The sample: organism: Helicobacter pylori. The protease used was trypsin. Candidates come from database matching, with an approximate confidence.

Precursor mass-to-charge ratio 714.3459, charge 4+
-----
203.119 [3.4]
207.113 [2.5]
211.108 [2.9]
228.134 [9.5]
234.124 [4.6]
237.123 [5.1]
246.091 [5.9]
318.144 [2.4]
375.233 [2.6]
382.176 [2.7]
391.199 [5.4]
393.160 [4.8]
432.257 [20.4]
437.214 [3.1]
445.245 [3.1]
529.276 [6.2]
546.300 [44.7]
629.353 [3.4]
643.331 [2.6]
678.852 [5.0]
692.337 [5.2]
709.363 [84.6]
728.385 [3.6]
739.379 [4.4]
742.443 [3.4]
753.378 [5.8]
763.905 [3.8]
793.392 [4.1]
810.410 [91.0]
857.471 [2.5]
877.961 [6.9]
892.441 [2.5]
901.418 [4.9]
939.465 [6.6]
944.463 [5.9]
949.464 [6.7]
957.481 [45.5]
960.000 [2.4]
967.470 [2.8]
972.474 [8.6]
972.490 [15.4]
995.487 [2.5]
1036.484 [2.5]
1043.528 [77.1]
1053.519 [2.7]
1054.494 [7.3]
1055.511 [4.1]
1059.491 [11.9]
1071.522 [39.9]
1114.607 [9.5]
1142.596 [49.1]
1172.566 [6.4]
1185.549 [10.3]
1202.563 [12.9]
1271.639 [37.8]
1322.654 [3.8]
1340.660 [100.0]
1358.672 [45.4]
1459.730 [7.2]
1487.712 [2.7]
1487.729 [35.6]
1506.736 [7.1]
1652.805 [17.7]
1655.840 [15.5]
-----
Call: VAIAHHLDDAVESFFMNFTYNGSLR (firm, 99%)
Modified residues: none; Molecular formula: C129H188N34O38S; Theoretical neutral mass: 2853.3544 Da; Mass error: +0.0 ppm; Matched intensity: 82%; Backbone bonds with an ion: 17 of 24; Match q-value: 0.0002
Labelled peaks: 375.23 y3, 432.26 y4, 546.30 y5, 709.36 y6, 810.41 y7, 957.48 y8, 1071.52 y9, 1202.56 y10, 629.35 b6, 742.44 b7, 857.47 b8, 972.49 b9, 1043.53 b10, 1142.60 b11, 1271.64 b12, 1358.67 b13, 753.38 b14++, 1652.81 b15, 529.28 y5-NH3, 692.34 y6-NH3, 793.39 y7-NH3, 939.47 y8-H2O, 1053.52 y9-H2O, 1054.49 y9-NH3, 1340.66 b13-H2O, 1487.73 b14-H2O, 1114.61 a11, 246.09 int. MN, 382.18 int. SFF, 393.16 int. FMN